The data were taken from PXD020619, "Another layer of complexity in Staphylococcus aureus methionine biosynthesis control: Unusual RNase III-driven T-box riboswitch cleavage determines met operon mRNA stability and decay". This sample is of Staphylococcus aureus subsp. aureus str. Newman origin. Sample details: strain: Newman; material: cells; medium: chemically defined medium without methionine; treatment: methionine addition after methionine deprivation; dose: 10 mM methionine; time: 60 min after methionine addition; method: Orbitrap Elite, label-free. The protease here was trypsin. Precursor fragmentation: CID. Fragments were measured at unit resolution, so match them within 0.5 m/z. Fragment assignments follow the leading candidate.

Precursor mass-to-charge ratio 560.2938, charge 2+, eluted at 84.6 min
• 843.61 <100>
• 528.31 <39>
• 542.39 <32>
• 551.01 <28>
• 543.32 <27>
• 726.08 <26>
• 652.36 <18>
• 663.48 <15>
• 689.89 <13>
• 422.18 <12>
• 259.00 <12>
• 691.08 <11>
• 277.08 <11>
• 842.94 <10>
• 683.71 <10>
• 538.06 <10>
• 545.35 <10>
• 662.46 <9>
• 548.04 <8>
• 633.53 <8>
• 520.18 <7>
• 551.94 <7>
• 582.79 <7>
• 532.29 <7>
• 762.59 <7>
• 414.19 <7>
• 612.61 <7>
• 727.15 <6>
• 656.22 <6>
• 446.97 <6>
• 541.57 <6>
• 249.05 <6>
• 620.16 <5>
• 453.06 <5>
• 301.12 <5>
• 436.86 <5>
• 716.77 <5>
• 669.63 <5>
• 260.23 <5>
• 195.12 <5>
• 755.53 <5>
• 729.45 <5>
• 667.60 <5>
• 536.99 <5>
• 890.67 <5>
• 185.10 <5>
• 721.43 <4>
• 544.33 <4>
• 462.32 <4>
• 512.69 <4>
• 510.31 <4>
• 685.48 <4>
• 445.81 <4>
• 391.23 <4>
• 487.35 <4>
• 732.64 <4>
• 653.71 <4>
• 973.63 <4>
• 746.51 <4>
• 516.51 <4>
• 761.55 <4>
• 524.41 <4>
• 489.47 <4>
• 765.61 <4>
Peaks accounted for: 391.23 (y3), 520.18 (y4), 633.53 (y5), 746.51 (y6), 843.61 (y7), 422.18 (y7^2), 277.08 (b2), 487.35 (b4), 973.63 (b8), 259.00 (b2-H2O), 249.05 (a2)
Peptide matches: {"M(ox)EPILEMIK": "99%"}
PTMs: oxidation on M1
Molecular formula: C49H86N10O15S2
Bonds covered: 6 of 8
Organism: Staphylococcus aureus
Neutral mass: 1118.573 Da
Stretches of unproven order: M1-E2, M7-I8